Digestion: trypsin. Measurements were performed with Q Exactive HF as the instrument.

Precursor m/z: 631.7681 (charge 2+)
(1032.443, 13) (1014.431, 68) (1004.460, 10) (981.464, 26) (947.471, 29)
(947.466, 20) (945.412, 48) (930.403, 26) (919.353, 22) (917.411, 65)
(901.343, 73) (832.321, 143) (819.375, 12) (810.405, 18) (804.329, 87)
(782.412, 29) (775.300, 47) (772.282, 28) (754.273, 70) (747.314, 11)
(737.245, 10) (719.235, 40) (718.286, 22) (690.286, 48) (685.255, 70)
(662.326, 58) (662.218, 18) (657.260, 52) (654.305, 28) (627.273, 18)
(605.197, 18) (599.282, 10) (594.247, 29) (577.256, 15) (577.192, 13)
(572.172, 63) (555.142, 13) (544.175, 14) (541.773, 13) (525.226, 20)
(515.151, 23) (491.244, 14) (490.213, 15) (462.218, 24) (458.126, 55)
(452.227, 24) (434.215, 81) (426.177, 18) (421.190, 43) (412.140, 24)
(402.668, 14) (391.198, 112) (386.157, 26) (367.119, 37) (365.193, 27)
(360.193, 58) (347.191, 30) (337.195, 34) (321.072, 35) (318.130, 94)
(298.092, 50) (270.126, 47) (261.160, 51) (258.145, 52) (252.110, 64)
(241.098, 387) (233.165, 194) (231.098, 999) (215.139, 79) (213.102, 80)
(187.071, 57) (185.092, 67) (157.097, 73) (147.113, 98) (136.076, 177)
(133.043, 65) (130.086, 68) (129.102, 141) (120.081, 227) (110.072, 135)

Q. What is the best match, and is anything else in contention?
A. IFC(cam)C(cam)HGGLSPD
Est. probability: 99%

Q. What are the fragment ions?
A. 110.072 [immonium H]; 120.081 [immonium F]; 133.043 [immonium C(cam)]; 231.098 [y2]; 233.165 [a2]; 252.110 [int. HGG]; 258.145 [int. GLS]; 261.160 [b2]; 318.130 [y3]; 365.193 [int. HGGL]; 412.140 [int. C(cam)HGG]; 421.190 [b3]; 458.126 [int. C(cam)C(cam)H]; 515.151 [int. C(cam)C(cam)HG]; 605.197 [int. FC(cam)C(cam)H]; 690.286 [a5]; 718.286 [b5]; 775.300 [b6]; 804.329 [a7]; 832.321 [b7]; 917.411 [a8]; 945.412 [b8]; 1014.431 [b9-18]; 1032.443 [b9]

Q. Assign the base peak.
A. m/z 231.098 represents y2, namely the last 2 residues (PD), charge 1+.